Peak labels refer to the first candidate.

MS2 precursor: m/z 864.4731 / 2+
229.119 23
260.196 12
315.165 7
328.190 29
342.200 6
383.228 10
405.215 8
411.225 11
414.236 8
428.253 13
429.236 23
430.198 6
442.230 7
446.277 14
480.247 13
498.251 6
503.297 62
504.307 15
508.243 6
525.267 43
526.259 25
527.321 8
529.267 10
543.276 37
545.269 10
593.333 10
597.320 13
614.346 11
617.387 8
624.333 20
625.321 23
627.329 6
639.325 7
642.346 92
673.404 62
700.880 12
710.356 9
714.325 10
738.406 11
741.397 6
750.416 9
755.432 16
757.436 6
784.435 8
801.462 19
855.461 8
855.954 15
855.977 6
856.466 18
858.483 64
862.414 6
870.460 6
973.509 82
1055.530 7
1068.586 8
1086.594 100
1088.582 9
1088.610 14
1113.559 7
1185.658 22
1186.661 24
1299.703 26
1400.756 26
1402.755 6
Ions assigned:
b(2): 229.119
y(2): 260.196
VTN internal: 315.165
b(3): 328.190
b(4)-H2O: 411.225
VTNV internal: 414.236
IVTN internal: 428.253
b(4): 429.236
NVLD internal: 442.230
y(3): 446.277
y(4): 503.297
b(5)-H2O: 525.267
b(5)-NH3: 526.259
b(5): 543.276
y(11)++: 593.333
b(6)-H2O: 624.333
b(6)-NH3: 625.321
b(6): 642.346
y(6): 673.404
y(13)++: 700.880
b(7)-NH3: 738.406
y(14)++: 750.416
b(7): 755.432
y(7)-NH3: 784.435
y(7): 801.462
precursor-H2O++: 855.461
precursor-NH3++: 855.954
y(8): 858.483
b(8): 870.460
y(9): 973.509
b(10): 1055.530
y(10)-H2O: 1068.586
y(10): 1086.594
y(11): 1185.658
y(11) isotope: 1186.661
y(12): 1299.703
y(13): 1400.756
Possible peptides:
#1 DIVTNVLDGQGIGWLK | near certain
Modified residues: none
Chemical formula: C78H126N20O24
Theoretical neutral mass: 1726.9254 Da
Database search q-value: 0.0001
Order not fixed by the main ion series: D1-I2, G11-I12, L15-K16

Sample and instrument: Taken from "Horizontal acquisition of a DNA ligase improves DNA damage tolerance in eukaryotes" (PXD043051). This one is from Adineta vaga. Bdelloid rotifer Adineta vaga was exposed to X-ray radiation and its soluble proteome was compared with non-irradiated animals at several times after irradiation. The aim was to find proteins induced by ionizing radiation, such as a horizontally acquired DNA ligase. The sample: material: whole animal soluble protein extract. The proteins were cleaved with trypsin. What were the spectra measured on? timsTOF Pro.